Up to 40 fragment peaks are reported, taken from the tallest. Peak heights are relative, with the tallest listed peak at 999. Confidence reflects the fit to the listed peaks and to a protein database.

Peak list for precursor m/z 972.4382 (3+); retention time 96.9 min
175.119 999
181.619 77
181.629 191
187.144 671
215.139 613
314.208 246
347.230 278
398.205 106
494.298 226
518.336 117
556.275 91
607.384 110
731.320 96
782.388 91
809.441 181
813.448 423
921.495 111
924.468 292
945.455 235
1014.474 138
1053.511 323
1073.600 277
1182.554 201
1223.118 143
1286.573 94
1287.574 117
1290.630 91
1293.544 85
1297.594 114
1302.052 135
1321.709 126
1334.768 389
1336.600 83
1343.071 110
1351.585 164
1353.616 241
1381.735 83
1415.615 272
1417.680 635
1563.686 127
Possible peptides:
1. TLVLDCHYPEDEFGNEEDSDIFSIK 99%
Modifications: none
Monoisotopic mass: 2914.2855 Da
Precursor error: +2.5 ppm
Share of listed intensity explained: 47%
Bond coverage: 14 of 24
Neutral mass: 2914.293 Da
Labelled peaks:
175.119 999 unknown
181.619 77 unknown
181.629 191 unknown
187.144 671 a2
215.139 613 b2
314.208 246 b3
347.230 278 y3
398.205 106 unknown
494.298 226 y4
518.336 117 unknown
556.275 91 unknown
607.384 110 y5
731.320 96 unknown
782.388 91 b7
809.441 181 y7
813.448 423 unknown
921.495 111 unknown
924.468 292 y8
945.455 235 b8
1014.474 138 unknown
1053.511 323 y9
1073.600 277 unknown
1182.554 201 y10
1223.118 143 unknown
1286.573 94 b11
1287.574 117 b11 isotope
1290.630 91 unknown
1293.544 85 unknown
1297.594 114 unknown
1302.052 135 unknown
1321.709 126 unknown
1334.768 389 unknown
1336.600 83 y12-NH3
1343.071 110 unknown
1351.585 164 unknown
1353.616 241 y12
1381.735 83 unknown
1415.615 272 b12
1417.680 635 unknown
1563.686 127 unknown

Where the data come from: organism=Cricetulus griseus. Sample conditions: strain: CHO-K1GS (non-antibody producing); material: cell pellet; medium: CD FortiCHO with 4 mM L-glutamine; treatment: cycloheximide before harvest; dose: 100 µg/ml for 5 min; time: 96 h (exponential phase). The proteins had been digested by trypsin. Spectra were acquired by HCD fragmentation; the instrument was Orbitrap Eclipse.